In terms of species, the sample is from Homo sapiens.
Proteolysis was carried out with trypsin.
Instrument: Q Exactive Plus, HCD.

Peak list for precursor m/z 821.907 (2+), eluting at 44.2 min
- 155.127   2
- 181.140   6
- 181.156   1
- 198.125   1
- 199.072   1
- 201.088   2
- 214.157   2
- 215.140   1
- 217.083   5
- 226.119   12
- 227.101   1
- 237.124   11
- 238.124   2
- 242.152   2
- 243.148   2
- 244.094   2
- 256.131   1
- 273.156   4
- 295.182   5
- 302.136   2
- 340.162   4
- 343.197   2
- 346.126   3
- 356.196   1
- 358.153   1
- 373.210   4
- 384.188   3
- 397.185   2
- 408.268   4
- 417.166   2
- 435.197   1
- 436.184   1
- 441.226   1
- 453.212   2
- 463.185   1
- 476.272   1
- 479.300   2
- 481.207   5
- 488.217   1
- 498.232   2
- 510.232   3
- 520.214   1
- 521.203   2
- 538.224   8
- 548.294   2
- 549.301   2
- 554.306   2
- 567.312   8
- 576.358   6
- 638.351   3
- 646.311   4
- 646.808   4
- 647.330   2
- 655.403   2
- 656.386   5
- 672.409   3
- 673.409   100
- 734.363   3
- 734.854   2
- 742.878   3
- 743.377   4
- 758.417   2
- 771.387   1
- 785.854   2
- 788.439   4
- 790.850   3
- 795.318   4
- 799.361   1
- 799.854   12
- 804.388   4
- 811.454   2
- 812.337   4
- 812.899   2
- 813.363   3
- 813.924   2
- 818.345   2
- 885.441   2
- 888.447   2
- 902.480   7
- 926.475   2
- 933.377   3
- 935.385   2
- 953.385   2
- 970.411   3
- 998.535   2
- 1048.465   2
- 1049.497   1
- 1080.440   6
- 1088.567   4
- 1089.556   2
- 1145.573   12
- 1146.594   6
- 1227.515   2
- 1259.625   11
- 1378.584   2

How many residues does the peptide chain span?
15 amino acid residues.

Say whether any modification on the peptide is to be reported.
Yes. Modification list: a heavy SILAC label on R15.

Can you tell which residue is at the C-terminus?
It is arginine (R).

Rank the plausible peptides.
TGPQNGWNDPPALNR(+6)
Reliability: 0.99
Competing matches: none

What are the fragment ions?
181.14	y1 +R(+6)
295.18	y2 +N
408.27	y3 +L
479.30	y4 +A
576.36	y5 +P
673.41	y6 +P
788.44	y7 +D
902.48	y8 +N
1088.57	y9 +W
1145.57	y10 +G
1259.63	y11 +N
742.88	y13 2+ +PQ
771.39	y14 2+ +G
256.13	b3 +TGP
384.19	b4 +Q
498.23	b5 +N
970.41	b9
656.39	y6-NH3
885.44	y8-NH3
734.36	y13-NH3 2+
481.21	b5-NH3
538.22	b6-NH3
953.39	b9-NH3
356.20	a4
812.90	prec-H2O 2+
198.13	int PQ-CO
226.12	int PQ
340.16	int PQN
358.15	int NGW
397.19	int GPQN
743.38	y13 2+ iso1

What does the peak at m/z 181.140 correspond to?
The ion y1 accounts for m/z 181.140: the last residue (R), charge 1+.

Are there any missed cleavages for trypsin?
It has none.